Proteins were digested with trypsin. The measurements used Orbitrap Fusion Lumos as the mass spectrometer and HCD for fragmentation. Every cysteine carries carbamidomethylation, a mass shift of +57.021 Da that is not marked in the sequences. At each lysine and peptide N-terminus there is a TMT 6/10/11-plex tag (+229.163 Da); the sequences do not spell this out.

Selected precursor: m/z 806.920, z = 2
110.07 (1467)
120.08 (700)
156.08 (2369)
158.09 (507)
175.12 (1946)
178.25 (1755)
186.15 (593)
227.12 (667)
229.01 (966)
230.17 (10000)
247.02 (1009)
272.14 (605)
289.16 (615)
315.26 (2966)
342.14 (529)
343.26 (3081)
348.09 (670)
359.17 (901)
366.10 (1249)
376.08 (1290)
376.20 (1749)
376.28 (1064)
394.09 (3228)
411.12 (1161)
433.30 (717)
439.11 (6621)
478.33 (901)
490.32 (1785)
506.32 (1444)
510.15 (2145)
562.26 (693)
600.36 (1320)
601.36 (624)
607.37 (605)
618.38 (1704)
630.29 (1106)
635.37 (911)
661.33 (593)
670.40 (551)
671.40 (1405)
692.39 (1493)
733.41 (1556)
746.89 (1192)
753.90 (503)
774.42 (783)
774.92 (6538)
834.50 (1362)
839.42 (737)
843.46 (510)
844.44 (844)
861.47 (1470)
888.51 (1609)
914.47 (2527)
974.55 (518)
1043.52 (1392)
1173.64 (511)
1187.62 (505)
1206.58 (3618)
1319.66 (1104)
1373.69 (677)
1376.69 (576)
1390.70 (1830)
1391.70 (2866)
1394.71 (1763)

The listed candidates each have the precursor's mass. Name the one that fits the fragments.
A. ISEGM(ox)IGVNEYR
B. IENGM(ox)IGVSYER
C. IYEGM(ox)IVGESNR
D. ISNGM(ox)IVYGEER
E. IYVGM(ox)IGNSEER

Which one? C, IYEGM(ox)IVGESNR. Looking at matched b and y ions, we get 2 for A, 2 for B, 11 for C, 4 for D and 3 for E.

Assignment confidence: high, 99%
Ions assigned: 175.12 = y1, 289.16 = y2, 376.20 = y3, 562.26 = y5, 661.33 = y6, 774.42 = y7, 343.26 = b1, 506.32 = b2, 635.37 = b3, 692.39 = b4, 839.42 = b5, 158.09 = y1-NH3, 272.14 = y2-NH3, 359.17 = y3-NH3, 914.47 = y9-CH4SO, 1043.52 = y10-CH4SO, 1206.58 = y11-CH4SO, 888.51 = b6-CH4SO, 1173.64 = b9-CH4SO, 315.26 = a1, 478.33 = a2, 607.37 = a3, 774.92 = parent-CH4SO++, 230.17 = tag ion